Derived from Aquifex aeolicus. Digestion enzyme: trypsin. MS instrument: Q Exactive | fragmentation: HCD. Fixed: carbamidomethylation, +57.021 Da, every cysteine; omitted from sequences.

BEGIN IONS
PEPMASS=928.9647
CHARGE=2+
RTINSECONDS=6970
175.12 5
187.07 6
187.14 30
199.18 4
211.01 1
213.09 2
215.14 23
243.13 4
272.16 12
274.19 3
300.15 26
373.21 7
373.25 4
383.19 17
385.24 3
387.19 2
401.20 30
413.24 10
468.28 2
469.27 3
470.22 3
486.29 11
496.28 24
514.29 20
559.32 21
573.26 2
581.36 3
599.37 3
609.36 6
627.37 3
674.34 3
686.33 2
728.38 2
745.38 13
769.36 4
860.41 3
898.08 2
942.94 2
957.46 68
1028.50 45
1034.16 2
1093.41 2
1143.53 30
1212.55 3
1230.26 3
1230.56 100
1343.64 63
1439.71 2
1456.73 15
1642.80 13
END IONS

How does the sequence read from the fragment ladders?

The precursor's neutral mass is 1855.915 Da, given m/z 928.9647 and charge 2+.

Take water plus a proton (19.018) as the start and read the y series from the C-terminus:
y1 175.12: +156.10 = R
y2 274.19: +99.07 = V
y3 373.25: +99.06 = V
y? 559.32: +186.07 = maybe W, or A + D, or E + G; order not shown
y? 674.34: +115.02 = D
y? 745.38: +71.04 = A
y? 860.41: +115.03 = D
y? 957.46: +97.05 = P
y? 1028.50: +71.04 = A
y? 1143.53: +115.03 = D
y? 1230.56: +87.03 = S
y? 1343.64: +113.08 = L/I
y? 1456.73: +113.09 = L/I
y? 1642.80: +186.07 = maybe W, or A + D, or E + G; order not shown
Beyond the last y ion, up to the whole peptide (MH+): 214.12 = maybe L/I + T; order not shown

For the b series, read from the N-terminus and start from a proton (1.007):
b2 215.14: +214.13 = maybe L/I + T; order not shown
b3 272.16: +57.02 = G
b4 401.20: +129.04 = E
b5 514.29: +113.09 = L/I
b6 627.37: +113.08 = L/I

Reading, N- to C-terminus: <214.13>GELLSDAPDAD<186.07>VVR (unresolved stretches are given as masses). L = Leu or Ile.

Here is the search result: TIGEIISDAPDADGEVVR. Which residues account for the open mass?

214.13 Da is TI, whose residues add up to 214.132.
186.07 Da is GE, whose residues add up to 186.064.
Total: 1855.916 Da calculated, 1855.915 Da from the precursor.

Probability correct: 0.99
Marked peaks: y1 = 175.12, internal GE = 187.07, a2 = 187.14, internal PD = 213.09, b2 = 215.14, internal EI = 243.13, b3 = 272.16, y2 = 274.19, internal IGE = 300.15, a4 = 373.21, y3 = 373.25, b4-H2O = 383.19, internal ISDA = 387.19, b4 = 401.20, internal IGEI = 413.24, a5 = 486.29, b5-H2O = 496.28, b5 = 514.29, y5 = 559.32, a6 = 599.37, b6-H2O = 609.36, b6 = 627.37, y6 = 674.34, y7 = 745.38, y8 = 860.41, y9 = 957.46, y10 = 1028.50, y11 = 1143.53, y12-H2O = 1212.55, y12 = 1230.56, y13 = 1343.64, y14-NH3 = 1439.71, y14 = 1456.73, y16 = 1642.80